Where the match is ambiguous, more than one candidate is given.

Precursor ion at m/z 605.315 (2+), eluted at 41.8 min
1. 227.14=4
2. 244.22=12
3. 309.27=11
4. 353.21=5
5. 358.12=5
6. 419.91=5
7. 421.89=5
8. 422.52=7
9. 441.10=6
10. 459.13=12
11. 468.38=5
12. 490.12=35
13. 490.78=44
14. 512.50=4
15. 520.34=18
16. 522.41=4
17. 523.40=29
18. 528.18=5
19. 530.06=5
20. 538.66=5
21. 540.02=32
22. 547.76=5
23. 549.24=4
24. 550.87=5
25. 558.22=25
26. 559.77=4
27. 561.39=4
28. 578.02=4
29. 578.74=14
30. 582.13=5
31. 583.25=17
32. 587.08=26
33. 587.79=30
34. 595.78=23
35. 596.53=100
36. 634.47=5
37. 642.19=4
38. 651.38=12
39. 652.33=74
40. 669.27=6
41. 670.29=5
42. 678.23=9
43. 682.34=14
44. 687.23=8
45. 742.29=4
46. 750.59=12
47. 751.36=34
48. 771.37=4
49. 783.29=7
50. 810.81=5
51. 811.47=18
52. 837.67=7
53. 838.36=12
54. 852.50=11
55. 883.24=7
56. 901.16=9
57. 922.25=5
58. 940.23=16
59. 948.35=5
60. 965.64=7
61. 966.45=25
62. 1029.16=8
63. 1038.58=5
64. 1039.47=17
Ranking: {"DQNTVETLQR(+6.02)": "99%"}
Formula: C42[13C]6H82N16O20
Backbone bonds with an ion: 7 of 9
Protein: Spectrin beta chain, non-erythrocytic 1 (Sptbn1, Q62261)
Location: 1835-1844
Observed mass: 1208.615 Da
Fragment assignments:
227.14: b(2)-17
244.22: b(2)
309.27: y(2)
358.12: b(3)
441.10: b(4)-18
459.13: b(4)
523.40: y(4)
547.76: y(9)^2
558.22: b(5)
596.53: p-18^2
652.33: y(5)
669.27: b(6)-18
687.23: b(6)
751.36: y(6)
771.37: b(7)-17
852.50: y(7)
966.45: y(8)

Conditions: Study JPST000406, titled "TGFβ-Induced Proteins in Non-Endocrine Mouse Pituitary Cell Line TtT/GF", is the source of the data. Source species: Mus musculus. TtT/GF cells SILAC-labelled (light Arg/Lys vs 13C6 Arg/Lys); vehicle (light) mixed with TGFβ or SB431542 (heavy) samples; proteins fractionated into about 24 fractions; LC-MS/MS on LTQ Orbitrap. Conditions of this sample: strain: TtT/GF; material: cultured cells; silac mix: vehicle (light) and SB431542 TGFβ receptor I inhibitor (heavy); fraction: fraction 1. The enzyme used for digestion was trypsin. Tandem mass spectra were obtained on LTQ Orbitrap. Fragment m/z values are accurate only to about 0.5.